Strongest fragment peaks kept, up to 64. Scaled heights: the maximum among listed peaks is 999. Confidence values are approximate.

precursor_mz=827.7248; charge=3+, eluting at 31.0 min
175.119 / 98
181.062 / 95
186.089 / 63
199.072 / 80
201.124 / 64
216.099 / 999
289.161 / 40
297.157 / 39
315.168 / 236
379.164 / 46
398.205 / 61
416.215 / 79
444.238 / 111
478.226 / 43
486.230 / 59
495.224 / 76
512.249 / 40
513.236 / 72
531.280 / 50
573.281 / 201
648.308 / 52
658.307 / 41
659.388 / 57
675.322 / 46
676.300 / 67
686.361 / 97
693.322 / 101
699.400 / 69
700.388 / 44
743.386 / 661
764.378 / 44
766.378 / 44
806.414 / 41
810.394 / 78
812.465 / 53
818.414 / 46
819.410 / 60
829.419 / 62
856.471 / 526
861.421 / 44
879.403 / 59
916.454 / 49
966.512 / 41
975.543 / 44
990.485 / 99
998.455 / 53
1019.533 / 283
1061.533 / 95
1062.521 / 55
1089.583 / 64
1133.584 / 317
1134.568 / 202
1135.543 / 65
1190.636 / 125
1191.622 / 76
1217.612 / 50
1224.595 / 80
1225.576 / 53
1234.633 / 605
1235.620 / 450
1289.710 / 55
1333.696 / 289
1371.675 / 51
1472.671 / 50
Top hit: (+57.02)-AGSNVM(+15.99)QTFTFYASEDKLENR
P(correct): 0.30
Runners-up: none found
Matched peaks: 175.119 (y1), 289.161 (y2), 531.280 (y4), 659.388 (y5), 990.485 (y8), 1061.533 (y9), 1224.595 (y10), 1371.675 (y11), 810.394 (y13 2+), 998.455 (y16 2+), 186.089 (b2), 486.230 (b5)

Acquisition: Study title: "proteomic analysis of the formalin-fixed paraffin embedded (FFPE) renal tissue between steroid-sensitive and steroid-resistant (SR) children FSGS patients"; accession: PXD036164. Organism(s): Homo sapiens. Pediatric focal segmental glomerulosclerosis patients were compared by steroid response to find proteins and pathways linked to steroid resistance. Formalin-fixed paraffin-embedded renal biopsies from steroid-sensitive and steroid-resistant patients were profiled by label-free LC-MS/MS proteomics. The sample: material: kidney biopsy, formalin-fixed paraffin-embedded; clinical group: focal segmental glomerulosclerosis (children). Enzymatic digestion was performed using trypsin. Instrument: Q Exactive HF (fragmentation by HCD).